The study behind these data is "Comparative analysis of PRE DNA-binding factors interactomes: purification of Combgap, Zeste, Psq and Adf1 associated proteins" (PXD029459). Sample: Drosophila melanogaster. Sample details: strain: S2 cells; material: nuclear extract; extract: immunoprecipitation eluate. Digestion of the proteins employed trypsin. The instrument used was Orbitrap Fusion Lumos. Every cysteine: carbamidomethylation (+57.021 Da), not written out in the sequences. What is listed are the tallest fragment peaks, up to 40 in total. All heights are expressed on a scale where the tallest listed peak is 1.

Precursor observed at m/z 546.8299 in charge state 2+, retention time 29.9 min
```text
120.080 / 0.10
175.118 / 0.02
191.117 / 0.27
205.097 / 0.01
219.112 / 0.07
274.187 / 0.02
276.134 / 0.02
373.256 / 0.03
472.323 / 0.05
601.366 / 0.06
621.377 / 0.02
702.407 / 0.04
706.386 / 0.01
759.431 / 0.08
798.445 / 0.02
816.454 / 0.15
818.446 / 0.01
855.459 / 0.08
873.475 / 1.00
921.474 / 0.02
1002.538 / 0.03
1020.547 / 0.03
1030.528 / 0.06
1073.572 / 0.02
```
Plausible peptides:
  ISSALPHVIR (confidence 90%)
Elemental formula: C49H85N15O13
Calculated mass: 1091.6451 Da
Explained intensity: 2%
Bond coverage: 3 of 9
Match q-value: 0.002
Protein's organism: Drosophila melanogaster
Residues whose order the peaks leave open: I1-L5, P6-H7, V8-I9
Interpreted peaks:
```text
120.080 / 0.10 [none]
175.118 / 0.02 [y1]
191.117 / 0.27 [none]
205.097 / 0.01 [none]
219.112 / 0.07 [none]
274.187 / 0.02 [none]
276.134 / 0.02 [none]
373.256 / 0.03 [none]
472.323 / 0.05 [none]
601.366 / 0.06 [none]
621.377 / 0.02 [y5]
702.407 / 0.04 [none]
706.386 / 0.01 [b7]
759.431 / 0.08 [none]
798.445 / 0.02 [none]
816.454 / 0.15 [none]
818.446 / 0.01 [none]
855.459 / 0.08 [none]
873.475 / 1.00 [none]
921.474 / 0.02 [none]
1002.538 / 0.03 [none]
1020.547 / 0.03 [none]
1030.528 / 0.06 [none]
1073.572 / 0.02 [none]
```